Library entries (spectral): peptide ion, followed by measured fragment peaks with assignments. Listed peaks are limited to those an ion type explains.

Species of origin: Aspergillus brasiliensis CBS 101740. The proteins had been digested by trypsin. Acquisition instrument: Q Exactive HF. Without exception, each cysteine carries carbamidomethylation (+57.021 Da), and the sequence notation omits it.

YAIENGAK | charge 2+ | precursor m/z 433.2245
84.081  26 <imm. K-NH3> | 86.097  140 <imm. L/I> | 129.102  52 <y_1-H2O+> | 130.085  19 <y_1-NH3+> | 136.076  999 <imm. Y> |
147.113  41 <y_1+> | 157.133  26 <internal AI-CO> | 185.129  15 <internal AI> | 207.112  366 <a_2+> | 215.138  15 <internal IE-CO> |
218.149  16 <y_2+> | 235.107  140 <b_2+> | 243.109  17 <internal NGA> | 243.134  18 <internal IE> | 275.172  52 <y_3+> |
316.173  17 <y_6++> | 372.191  23 <y_4-NH3+> | 389.213  118 <y_4+> | 500.245  42 <y_5-H2O+> | 518.255  132 <y_5+> |
631.340  177 <y_6+> | 702.379  99 <y_7+>
Confidence: 99%

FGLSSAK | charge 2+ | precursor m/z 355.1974
84.081  25 <imm. K-NH3> | 86.097  108 <imm. L/I> | 120.081  999 <imm. F> | 129.102  66 <y_1-H2O+> | 130.086  31 <y_1-NH3+> |
143.118  12 <internal GL-CO> | 147.113  74 <y_1+> | 171.112  21 <internal GL> | 177.102  73 <a_2+> | 200.139  13 <y_2-H2O+> |
205.097  69 <b_2+> | 218.150  67 <y_2+> | 258.145  11 <internal GLS> | 305.181  64 <y_3+> | 374.202  13 <y_4-H2O+> |
392.214  117 <y_4+> | 505.297  73 <y_5+> | 544.305  11 <y_6-H2O+> | 562.319  227 <y_6+>
Confidence: 99%